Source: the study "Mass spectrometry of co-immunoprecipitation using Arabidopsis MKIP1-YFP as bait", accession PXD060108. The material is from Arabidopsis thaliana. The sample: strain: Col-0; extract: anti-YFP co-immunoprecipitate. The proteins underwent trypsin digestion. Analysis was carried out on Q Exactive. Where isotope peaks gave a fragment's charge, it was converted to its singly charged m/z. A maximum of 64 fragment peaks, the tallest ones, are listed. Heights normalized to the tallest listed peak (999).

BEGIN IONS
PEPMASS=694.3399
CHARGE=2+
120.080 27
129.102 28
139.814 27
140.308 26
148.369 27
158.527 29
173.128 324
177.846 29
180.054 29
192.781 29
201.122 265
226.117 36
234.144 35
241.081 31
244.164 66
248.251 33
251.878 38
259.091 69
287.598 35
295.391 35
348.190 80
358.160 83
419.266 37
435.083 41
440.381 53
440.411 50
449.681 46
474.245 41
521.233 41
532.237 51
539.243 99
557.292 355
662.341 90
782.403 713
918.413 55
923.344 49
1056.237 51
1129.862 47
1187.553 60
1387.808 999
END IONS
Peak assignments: {"244.164": "y2 +PK", "557.292": "y5 +PSE", "782.403": "y7 +PQ", "1187.553": "y10 +EEF", "201.122": "b2 +SL", "129.102": "y1-H2O", "173.128": "a2", "226.117": "int PQ", "241.081": "int EE-H2O", "259.091": "int EE", "539.243": "int PQPSE", "120.080": "immonium F"}
Call: SLEEFPQPSEPK
P(correct): 90%
Modified residues: none | Precursor error: -1.1 ppm | Backbone bonds with an ion: 4 of 11 | Precursor neutral mass: 1386.665 Da | Stretches of unproven order: S1-L2, E3-F5, P6-Q7, P8-E10, P11-K12